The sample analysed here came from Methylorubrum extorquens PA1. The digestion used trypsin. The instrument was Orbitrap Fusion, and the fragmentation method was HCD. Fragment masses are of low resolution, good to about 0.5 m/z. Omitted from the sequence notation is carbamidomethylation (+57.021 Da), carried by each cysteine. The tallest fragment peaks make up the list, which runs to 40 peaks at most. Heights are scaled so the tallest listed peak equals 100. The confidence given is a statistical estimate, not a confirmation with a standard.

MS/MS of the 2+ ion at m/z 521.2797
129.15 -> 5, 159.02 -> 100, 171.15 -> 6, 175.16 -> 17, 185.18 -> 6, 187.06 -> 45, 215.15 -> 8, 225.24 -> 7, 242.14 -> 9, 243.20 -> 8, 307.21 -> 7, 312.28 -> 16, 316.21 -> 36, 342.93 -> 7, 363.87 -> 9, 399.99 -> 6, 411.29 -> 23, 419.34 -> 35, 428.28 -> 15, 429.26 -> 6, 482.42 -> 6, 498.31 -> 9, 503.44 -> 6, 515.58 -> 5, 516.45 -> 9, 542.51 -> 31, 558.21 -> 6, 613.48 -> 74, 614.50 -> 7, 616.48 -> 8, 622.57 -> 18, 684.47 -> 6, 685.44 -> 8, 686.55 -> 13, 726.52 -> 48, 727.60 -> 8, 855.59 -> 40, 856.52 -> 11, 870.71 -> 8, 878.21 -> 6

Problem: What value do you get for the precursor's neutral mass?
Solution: Subtract 1.00728 from the m/z and multiply the result by 2: 1040.545 Da.

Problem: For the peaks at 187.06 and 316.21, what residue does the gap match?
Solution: The interval measures 129.15 and matches glutamate (E), residue mass 129.04.

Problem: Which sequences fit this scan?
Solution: SVELAMVHR
Certainty: 99%

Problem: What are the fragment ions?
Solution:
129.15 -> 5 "n/a", 159.02 -> 100 "n/a", 171.15 -> 6 "n/a", 175.16 -> 17 "y1", 185.18 -> 6 "n/a", 187.06 -> 45 "b2", 215.15 -> 8 "n/a", 225.24 -> 7 "n/a", 242.14 -> 9 "n/a", 243.20 -> 8 "n/a", 307.21 -> 7 "y5^2", 312.28 -> 16 "y2", 316.21 -> 36 "b3", 342.93 -> 7 "n/a", 363.87 -> 9 "y6^2", 399.99 -> 6 "n/a", 411.29 -> 23 "y3", 419.34 -> 35 "y7-18^2", 428.28 -> 15 "y7^2", 429.26 -> 6 "n/a", 482.42 -> 6 "b5-18", 498.31 -> 9 "n/a", 503.44 -> 6 "n/a", 515.58 -> 5 "n/a", 516.45 -> 9 "n/a", 542.51 -> 31 "y4", 558.21 -> 6 "n/a", 613.48 -> 74 "y5", 614.50 -> 7 "y5+i", 616.48 -> 8 "n/a", 622.57 -> 18 "n/a", 684.47 -> 6 "n/a", 685.44 -> 8 "n/a", 686.55 -> 13 "n/a", 726.52 -> 48 "y6", 727.60 -> 8 "y6+i", 855.59 -> 40 "y7", 856.52 -> 11 "y7+i", 870.71 -> 8 "n/a", 878.21 -> 6 "n/a"

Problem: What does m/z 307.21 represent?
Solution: m/z 307.21 is labelled y5^2, which refers to the last 5 residues (AMVHR), charge 2+.

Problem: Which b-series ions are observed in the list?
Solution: b2 and b3.

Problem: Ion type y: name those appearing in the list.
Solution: y1, y2, y3, y4, y5, y6 and y7.